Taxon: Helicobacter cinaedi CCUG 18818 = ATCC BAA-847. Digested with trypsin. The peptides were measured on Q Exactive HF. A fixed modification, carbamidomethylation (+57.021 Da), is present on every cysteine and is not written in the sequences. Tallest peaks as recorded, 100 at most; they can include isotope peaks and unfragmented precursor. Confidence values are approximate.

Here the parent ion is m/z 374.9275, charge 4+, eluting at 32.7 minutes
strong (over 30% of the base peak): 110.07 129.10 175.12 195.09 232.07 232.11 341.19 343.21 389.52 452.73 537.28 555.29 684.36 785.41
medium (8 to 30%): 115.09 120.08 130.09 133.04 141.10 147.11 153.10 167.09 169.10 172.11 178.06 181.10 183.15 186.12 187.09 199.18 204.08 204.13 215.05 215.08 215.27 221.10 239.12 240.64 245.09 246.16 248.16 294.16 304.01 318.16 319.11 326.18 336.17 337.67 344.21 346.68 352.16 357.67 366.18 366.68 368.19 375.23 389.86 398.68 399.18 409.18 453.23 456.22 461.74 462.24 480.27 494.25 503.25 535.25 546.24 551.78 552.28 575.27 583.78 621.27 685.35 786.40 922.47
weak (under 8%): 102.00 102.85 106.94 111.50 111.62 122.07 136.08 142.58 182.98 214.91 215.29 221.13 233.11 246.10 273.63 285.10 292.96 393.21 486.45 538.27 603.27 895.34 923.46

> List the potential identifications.
1. ACVPM[+15.9949]HTFGHPAR (99%)

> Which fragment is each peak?
110.07 = imm H, 120.08 = imm F, 133.04 = imm C(cam), 172.11 = y3²⁺, 175.12 = y1, 204.08 = a2, 232.07 = b2, 240.64 = y4²⁺, 246.16 = y2, 326.18 = y3-NH3, 343.21 = y3, 344.21 = y3+i, 389.52 = y10³⁺, 389.86 = y10³⁺+i, 393.21 = y7²⁺, 452.73 = y8-H2O²⁺, 453.23 = y8-H2O²⁺+i, 461.74 = y8²⁺, 462.24 = y8²⁺+i, 480.27 = y4, 535.25 = y9²⁺, 537.28 = y5, 551.78 = y10-CH4SO²⁺, 552.28 = y10-CH4SO²⁺+i, 575.27 = y10-NH3²⁺, 583.78 = y10²⁺, 684.36 = y6, 785.41 = y7, 786.40 = y7+i, 922.47 = y8, 923.46 = y8+i

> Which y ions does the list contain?
y1, y2, y3, y4, y5, y6, y7, y8, y9 and y10.

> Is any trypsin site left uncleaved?
Count: 0.

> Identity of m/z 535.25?
The peak at m/z 535.25 comes from y9²⁺, that is, the last 9 residues (MHTFGHPAR), charge 2+.